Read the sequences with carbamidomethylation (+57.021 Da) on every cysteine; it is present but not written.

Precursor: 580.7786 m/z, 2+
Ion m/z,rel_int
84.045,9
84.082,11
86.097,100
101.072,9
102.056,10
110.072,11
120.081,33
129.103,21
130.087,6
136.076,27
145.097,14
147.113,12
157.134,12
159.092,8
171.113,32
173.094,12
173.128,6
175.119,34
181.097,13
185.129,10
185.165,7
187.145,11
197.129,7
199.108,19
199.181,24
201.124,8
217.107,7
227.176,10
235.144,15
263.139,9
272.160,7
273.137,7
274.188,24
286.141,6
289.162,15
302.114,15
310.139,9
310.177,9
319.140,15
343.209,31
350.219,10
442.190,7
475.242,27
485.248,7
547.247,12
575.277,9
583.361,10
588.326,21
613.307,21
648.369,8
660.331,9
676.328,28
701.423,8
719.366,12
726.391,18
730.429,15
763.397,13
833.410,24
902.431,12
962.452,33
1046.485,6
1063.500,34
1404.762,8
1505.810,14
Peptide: PTENMLWGGR 99%
Modified residues: none
Elemental formula: C50H77N15O15S
Precursor error: -1.5 ppm
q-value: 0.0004
Source protein: argininosuccinate lyase (SMACR_03590, A0A8S9A7M6)
Order not shown by the fragments: none
Fragment annotation: y1 = 175.119; y3 = 289.162; y4 = 475.242; y5 = 588.326; y6 = 719.366; y7 = 833.410; y8 = 962.452; y9 = 1063.500; b2 = 199.108; b4 = 442.190; b2-H2O = 181.097; b3-H2O = 310.139; a2 = 171.113; imm E-H2O = 84.045; imm L/I = 86.097; imm E = 102.056; imm W = 159.092

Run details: Origin (species): Sordaria macrospora. Recorded for this sample: material: mycelium; medium: Sordaria Westergaard's medium with 50 nM biotin and 40 mg/L arginine; time: 4 days growth; treatment: biotin boost 10 µM, 30 min; extract: biotin affinity purification (Strep-Tactin). The digesting enzyme was trypsin. Data acquired on Q Exactive HF. Fragments with a clear isotope pattern were recalculated as singly charged ions.